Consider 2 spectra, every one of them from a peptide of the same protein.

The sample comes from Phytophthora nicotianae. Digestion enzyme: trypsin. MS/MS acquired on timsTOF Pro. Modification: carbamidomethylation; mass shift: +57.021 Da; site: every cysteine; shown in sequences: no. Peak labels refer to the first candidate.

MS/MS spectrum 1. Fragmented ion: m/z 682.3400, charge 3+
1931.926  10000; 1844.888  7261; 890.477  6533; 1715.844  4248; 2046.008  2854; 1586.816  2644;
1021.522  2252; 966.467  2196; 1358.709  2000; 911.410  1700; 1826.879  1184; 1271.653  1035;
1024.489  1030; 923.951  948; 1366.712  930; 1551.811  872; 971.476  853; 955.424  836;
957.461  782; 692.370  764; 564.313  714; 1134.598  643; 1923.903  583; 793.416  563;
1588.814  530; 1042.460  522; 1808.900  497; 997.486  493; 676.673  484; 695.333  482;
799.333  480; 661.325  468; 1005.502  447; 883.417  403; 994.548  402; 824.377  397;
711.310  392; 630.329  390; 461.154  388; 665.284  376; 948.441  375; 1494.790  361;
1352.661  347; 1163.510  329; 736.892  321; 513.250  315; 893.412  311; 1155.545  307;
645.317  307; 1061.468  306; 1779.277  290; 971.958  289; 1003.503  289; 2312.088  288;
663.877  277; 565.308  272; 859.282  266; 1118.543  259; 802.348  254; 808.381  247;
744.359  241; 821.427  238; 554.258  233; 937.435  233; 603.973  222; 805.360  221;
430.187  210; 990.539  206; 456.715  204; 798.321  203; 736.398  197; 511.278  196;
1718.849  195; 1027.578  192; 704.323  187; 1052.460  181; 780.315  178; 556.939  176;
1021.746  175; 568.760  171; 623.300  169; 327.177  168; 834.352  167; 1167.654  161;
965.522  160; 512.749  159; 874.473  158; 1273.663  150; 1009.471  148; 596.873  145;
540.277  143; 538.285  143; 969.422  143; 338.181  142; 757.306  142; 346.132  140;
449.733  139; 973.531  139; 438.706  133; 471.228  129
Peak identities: 564.313 -> y5; 692.370 -> y6; 793.416 -> y7; 890.477 -> y8; 1021.522 -> y9; 1134.598 -> y10; 1271.653 -> y11; 1358.709 -> y12; 736.398 -> y13(2+); 1586.816 -> y14; 1715.844 -> y15; 1844.888 -> y16; 1931.926 -> y17; 966.467 -> y17(2+); 911.410 -> b8; 1024.489 -> b9; 512.749 -> b9(2+); 1155.545 -> b10; 338.181 -> y6-NH3(2+); 1003.503 -> y9-H2O; 1826.879 -> y16-H2O; 957.461 -> y17-H2O(2+); 893.412 -> b8-H2O; 883.417 -> a8; 676.673 -> p-NH3(3+); 461.154 -> SEED internal
Best match: LSEEDISHIMPTQGFNVK
Confidence: near certain, 99%

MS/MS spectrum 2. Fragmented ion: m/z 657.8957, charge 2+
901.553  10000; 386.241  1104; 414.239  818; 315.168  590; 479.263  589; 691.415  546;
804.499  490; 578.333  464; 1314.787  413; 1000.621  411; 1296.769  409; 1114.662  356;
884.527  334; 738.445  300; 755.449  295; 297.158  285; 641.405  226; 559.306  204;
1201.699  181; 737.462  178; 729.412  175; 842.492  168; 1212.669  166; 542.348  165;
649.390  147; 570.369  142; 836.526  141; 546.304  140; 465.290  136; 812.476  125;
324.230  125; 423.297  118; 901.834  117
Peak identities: 479.263 -> y4; 578.333 -> y5; 691.415 -> y6; 804.499 -> y7; 901.553 -> y8; 1000.621 -> y9; 1114.662 -> y10; 1201.699 -> y11; 315.168 -> b3; 414.239 -> b4; 737.462 -> b7; 836.526 -> b8; 884.527 -> y8-NH3; 297.158 -> b3-H2O; 386.241 -> a4; 1314.787 -> p; 324.230 -> PIL internal; 423.297 -> VPIL internal; 570.369 -> PILVF internal; 641.405 -> PILVFA internal
Best match: LSNVPILVFANK
Confidence: near certain, 99%

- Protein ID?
  ADP-ribosylation factor-like protein 3 (AM587_10001320, W2M668).

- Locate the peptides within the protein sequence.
  LSEEDISHIMPTQGFNVK (36-53), LSNVPILVFANK (115-126).

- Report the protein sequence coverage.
  16% coverage, from 30 of 183 residues.